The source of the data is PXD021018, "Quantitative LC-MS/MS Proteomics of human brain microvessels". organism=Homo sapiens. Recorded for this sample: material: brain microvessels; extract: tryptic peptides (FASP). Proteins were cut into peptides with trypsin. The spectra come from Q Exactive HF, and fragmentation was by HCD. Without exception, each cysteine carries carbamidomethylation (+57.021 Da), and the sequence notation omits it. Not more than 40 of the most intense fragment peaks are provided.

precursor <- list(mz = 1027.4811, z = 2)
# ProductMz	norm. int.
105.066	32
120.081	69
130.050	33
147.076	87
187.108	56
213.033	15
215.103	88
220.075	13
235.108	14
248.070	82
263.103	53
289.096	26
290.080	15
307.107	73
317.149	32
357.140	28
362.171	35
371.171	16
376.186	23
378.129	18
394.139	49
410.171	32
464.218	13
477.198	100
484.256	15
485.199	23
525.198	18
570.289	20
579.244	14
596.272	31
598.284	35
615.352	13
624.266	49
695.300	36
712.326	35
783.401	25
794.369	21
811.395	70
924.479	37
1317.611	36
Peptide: DVFDFIPGSDQLNVISCQ, 90%
Chemical formula: C90H136N22O31S
Theoretical neutral mass: 2052.9463 Da
Explained intensity: 71%
Backbone bonds with an ion: 8 of 17
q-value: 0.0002
From protein: Collagen alpha-1(VI) chain (COL6A1, P12109)
Position in protein: 758-775
Precursor neutral mass: 2052.948 Da
Termini: one end was not made by the enzyme
Order not fixed by the main ion series: D1-V2, P7-I15
Interpreted peaks: y1 +Q = 147.076; y2 +C = 307.107; y3 +S = 394.139; y12 = 1317.611; b2 +DV = 215.103; b3 +F = 362.171; b4 +D = 477.198; b5 +F = 624.266; y1-NH3 = 130.050; y2-H2O = 289.096; y2-NH3 = 290.080; a2 = 187.108; a5 = 596.272; int. SC-CO = 220.075; int. FD-CO = 235.108; int. SC = 248.070; int. FD = 263.103; int. PGSD = 357.140; int. DFI = 376.186; int. FDF = 410.171; int. PGSDQ = 485.199; int. PGSDQL = 598.284; F immonium = 120.081